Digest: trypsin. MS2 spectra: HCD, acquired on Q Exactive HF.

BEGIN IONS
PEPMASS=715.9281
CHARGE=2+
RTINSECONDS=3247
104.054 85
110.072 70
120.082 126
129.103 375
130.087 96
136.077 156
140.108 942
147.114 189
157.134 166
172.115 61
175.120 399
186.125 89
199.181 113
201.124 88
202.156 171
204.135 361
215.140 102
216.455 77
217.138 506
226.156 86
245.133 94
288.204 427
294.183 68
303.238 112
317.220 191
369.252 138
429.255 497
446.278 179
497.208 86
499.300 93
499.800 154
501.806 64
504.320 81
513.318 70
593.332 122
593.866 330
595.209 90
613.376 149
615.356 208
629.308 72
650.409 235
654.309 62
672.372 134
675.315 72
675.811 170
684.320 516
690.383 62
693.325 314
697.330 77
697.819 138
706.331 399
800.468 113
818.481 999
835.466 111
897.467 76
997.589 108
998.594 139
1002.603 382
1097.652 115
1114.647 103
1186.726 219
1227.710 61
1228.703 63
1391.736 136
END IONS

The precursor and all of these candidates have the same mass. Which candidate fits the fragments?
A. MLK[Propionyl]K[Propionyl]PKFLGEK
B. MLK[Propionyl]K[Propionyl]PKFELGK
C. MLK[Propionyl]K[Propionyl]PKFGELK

B. b and y ions matched to peaks: 11 for A, 14 for B and 11 for C.

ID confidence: probable
Assignments:
y7	818.481
a2	217.138
b3	429.255
y8	1002.603
y1-H2O	129.103
y2	204.135
y9(2+)	593.866
y10(2+)	650.409
y9	1186.726
internal PKFEL	615.356
y3	317.220
y1	147.114
b4	613.376
internal K[Propionyl]K[Propionyl]	369.252
internal PKFELG	672.372
immonium F	120.082
y5	593.332
y7-H2O	800.468
b8	1114.647
y1-NH3	130.087
b2	245.133
y2-H2O	186.125
internal PK	226.156
immonium M	104.054
y8(2+)	501.806